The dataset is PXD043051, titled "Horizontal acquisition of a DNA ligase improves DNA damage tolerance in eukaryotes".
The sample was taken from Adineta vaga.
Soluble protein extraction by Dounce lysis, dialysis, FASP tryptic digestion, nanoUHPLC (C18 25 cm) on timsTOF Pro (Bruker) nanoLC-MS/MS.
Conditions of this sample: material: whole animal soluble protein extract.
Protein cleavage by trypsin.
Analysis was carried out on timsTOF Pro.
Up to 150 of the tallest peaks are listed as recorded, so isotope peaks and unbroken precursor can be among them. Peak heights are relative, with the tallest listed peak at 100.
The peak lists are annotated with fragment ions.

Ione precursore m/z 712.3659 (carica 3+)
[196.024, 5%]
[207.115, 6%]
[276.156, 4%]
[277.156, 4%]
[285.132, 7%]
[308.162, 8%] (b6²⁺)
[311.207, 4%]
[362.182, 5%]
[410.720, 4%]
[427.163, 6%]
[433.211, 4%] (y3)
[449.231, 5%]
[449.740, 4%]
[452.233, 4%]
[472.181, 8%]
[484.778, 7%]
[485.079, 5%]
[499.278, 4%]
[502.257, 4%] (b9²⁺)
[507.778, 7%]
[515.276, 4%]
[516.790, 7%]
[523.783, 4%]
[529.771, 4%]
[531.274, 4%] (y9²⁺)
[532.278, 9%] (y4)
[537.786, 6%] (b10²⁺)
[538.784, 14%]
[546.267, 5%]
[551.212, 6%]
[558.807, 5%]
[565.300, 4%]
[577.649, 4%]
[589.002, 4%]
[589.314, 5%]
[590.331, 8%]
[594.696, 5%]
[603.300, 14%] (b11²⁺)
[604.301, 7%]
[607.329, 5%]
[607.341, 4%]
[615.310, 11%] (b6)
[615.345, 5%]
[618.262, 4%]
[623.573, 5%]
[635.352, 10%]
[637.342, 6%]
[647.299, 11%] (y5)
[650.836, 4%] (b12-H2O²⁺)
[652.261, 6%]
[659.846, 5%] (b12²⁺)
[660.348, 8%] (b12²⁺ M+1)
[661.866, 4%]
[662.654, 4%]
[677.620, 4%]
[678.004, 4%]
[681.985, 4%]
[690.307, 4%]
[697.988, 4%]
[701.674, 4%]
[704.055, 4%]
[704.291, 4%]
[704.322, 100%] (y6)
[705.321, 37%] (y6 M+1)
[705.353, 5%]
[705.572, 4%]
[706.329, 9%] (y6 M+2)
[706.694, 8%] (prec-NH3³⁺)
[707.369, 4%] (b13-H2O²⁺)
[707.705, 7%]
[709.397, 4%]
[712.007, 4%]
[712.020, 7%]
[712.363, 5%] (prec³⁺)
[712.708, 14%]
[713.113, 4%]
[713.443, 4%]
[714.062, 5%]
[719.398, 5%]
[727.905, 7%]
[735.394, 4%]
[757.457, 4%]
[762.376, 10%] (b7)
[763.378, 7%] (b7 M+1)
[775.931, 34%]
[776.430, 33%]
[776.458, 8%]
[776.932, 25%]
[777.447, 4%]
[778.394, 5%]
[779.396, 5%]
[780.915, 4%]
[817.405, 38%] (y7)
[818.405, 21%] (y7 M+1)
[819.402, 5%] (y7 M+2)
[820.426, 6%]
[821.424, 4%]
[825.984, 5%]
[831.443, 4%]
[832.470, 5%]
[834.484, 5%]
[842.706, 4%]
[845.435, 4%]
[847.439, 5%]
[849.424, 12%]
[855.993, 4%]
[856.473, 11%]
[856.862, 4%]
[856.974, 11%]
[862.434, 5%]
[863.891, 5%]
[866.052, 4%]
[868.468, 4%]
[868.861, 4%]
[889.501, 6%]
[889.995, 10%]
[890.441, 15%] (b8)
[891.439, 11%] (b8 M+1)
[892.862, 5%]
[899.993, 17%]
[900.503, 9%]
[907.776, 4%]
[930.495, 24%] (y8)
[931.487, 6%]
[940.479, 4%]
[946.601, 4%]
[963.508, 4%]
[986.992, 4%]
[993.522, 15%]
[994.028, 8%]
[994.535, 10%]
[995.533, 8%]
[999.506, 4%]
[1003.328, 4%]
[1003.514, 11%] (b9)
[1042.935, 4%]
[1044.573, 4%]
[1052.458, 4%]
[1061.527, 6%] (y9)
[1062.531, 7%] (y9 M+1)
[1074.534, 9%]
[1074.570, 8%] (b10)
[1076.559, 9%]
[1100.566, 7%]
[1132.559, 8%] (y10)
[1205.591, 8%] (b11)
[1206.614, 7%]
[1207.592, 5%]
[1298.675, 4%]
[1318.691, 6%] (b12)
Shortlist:
1. KDVSGQFQIAMLLGDVEER	99%
Chemical formula: C92H151N25O31S; Explained intensity: 37%; Bonds covered: 11 of 18; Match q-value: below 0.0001; Observed mass: 2134.076 Da; Stretches of unproven order: K1-Q6, E17-R19